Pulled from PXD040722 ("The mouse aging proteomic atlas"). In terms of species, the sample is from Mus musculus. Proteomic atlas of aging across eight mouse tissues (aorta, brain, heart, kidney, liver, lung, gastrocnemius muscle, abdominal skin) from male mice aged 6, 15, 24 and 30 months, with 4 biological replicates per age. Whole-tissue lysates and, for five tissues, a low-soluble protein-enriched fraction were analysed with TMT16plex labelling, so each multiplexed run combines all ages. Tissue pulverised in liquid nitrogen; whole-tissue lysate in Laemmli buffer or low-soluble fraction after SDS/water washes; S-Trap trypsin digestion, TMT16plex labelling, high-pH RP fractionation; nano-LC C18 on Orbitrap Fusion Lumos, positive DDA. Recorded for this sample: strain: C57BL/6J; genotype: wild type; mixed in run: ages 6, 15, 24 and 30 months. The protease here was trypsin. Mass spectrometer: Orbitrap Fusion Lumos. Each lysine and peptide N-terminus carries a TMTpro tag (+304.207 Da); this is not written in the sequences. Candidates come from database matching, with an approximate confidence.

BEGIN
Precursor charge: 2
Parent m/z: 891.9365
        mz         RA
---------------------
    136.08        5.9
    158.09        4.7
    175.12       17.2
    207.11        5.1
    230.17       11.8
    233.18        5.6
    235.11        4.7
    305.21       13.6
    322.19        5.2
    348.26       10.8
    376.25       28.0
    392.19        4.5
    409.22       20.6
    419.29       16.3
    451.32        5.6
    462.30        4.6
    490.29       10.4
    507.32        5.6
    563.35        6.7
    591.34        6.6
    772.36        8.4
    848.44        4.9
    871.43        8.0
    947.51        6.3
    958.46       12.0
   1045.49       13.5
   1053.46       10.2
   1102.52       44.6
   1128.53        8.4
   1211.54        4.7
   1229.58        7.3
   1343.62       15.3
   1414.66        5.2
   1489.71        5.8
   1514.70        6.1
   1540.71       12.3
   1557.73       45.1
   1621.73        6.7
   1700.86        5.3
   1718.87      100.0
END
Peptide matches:
* ANTM(+15.99)SSVYAESFR, secure
PTMs: oxidation on M4
Elemental formula: C70[13C]7H120N18[15N]2O26S
Calculated mass: 1781.8579 Da
Precursor mass error: +0.3 ppm
Explained intensity: 43%
Bond coverage: 10 of 12
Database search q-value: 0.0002
Protein match: Integrin alpha-IIb (Itga2b, Q9QUM0)
Protein's organism: Mus musculus
Order not shown by the fragments: Y8-E10
Fragment ions: [(136.08, "Imm-Y"), (158.09, "y1-NH3"), (175.12, "y1"), (305.21, "intact tag"), (322.19, "y2"), (348.26, "a1"), (376.25, "b1"), (392.19, "y3-NH3"), (409.22, "y3"), (462.30, "a2"), (490.29, "b2"), (563.35, "a3"), (591.34, "b3"), (772.36, "y6"), (848.44, "b6-CH4SO"), (871.43, "y7"), (947.51, "b7-CH4SO"), (958.46, "y8"), (1045.49, "y9"), (1128.53, "y10-CH4SO"), (1229.58, "y11-CH4SO"), (1343.62, "y12-CH4SO")]